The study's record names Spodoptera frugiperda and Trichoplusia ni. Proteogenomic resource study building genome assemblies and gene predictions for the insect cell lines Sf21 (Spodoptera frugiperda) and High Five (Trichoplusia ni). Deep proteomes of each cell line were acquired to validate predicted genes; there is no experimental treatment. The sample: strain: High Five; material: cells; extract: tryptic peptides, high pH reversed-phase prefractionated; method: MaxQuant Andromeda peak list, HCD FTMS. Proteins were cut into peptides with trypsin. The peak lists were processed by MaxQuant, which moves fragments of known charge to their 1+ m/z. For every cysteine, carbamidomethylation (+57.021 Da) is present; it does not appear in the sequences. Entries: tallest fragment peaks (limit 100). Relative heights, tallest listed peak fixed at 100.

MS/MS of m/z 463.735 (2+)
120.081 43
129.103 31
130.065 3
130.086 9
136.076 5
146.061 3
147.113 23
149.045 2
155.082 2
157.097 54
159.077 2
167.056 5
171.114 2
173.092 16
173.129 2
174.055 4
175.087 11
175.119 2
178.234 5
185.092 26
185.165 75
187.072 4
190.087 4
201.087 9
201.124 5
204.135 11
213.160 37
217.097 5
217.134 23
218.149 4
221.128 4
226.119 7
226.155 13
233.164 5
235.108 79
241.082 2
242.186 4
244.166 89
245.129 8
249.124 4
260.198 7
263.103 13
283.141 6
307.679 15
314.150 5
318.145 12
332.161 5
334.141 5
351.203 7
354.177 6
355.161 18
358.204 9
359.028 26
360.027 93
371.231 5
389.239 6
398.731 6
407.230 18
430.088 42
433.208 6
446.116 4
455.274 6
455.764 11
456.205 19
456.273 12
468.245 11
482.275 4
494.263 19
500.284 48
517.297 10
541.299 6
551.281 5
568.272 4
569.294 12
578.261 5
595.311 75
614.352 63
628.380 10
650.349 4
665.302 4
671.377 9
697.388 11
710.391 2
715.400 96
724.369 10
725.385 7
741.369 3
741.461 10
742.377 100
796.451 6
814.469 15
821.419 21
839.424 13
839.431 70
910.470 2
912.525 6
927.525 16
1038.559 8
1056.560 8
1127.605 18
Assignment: SPFTSYPK
Match probability: 0.99
Protein match: leucine--tRNA ligase (LOC113508534, A0A7E5X4Q3) | Residues: 361-368 | Neutral mass: 925.455 Da
Fragment assignments:
y1	147.113
y2	244.166
y3	407.230
y4	494.263
y5	595.311
y6	742.377
y7	839.431
b2	185.092
b3	332.161
b4	433.208
y1-H2O	129.103
y1-NH3	130.086
y2-H2O	226.155
y6-H2O	724.369
y7-H2O	821.419
b3-H2O	314.150
a2	157.097
immonium F	120.081
immonium Y	136.076